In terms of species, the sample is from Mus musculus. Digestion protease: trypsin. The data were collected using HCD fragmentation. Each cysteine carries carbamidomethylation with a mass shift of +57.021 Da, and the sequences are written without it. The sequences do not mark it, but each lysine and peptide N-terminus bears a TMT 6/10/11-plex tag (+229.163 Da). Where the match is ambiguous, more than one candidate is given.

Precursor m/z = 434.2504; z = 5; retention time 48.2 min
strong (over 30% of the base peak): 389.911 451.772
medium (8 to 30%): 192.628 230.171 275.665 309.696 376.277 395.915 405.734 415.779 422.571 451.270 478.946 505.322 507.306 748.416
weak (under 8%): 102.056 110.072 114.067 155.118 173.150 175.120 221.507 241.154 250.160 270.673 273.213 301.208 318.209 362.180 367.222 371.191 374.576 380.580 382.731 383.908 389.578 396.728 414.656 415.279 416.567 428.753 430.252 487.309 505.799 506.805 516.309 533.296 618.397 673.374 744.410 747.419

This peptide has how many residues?
A total of 12 residues.

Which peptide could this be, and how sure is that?
  AEKDARRPS[Phospho]LEK 99%

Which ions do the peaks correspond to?
102.056: immonium E, 230.171: whole tag, 273.213: a1, 301.208: b1, 376.277: y1, 414.656: precursor-H3PO4^5, 422.571: y8+++, 430.252: b2, 451.772: b4++, 487.309: y2-H2O, 505.322: y2, 673.374: int. EKDA

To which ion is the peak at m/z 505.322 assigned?
Peak at m/z 505.322, assigned y2: the last 2 residues (EK), charge 1+.

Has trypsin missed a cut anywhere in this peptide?
Count: 2. Location: after K3 and R6.

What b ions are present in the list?
b1, b2 and b4.